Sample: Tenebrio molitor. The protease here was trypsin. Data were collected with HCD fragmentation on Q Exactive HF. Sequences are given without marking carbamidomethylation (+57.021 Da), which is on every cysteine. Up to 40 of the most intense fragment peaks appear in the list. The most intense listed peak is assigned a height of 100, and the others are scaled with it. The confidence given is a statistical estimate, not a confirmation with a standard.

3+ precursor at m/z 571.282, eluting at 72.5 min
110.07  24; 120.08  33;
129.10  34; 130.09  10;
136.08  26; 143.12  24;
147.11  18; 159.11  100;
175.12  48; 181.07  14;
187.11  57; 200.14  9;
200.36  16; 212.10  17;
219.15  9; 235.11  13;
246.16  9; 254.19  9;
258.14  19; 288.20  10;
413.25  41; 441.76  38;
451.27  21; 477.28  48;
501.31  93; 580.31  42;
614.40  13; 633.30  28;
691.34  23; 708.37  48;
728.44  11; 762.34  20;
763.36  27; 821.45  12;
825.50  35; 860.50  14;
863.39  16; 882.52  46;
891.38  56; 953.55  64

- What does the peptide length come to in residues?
  13 residues long.

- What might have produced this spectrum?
    RPYTDEELQEYIR - 0.99

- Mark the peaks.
  136.08 = imm. Y | 175.12 = y1+ | 288.20 = y2+ | 451.27 = y3+ | 580.31 = y4+ | 633.30 = b5+ | 691.34 = y5-NH3+ | 708.37 = y5+ | 762.34 = b6+ | 821.45 = y6+ | 863.39 = a7+ | 891.38 = b7+

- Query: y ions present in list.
  y1, y2, y3, y4, y5 and y6.

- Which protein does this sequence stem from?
  Histone acetyltransferase (GEV33_013481, A0A8J6H8F5), residues 1622 to 1634.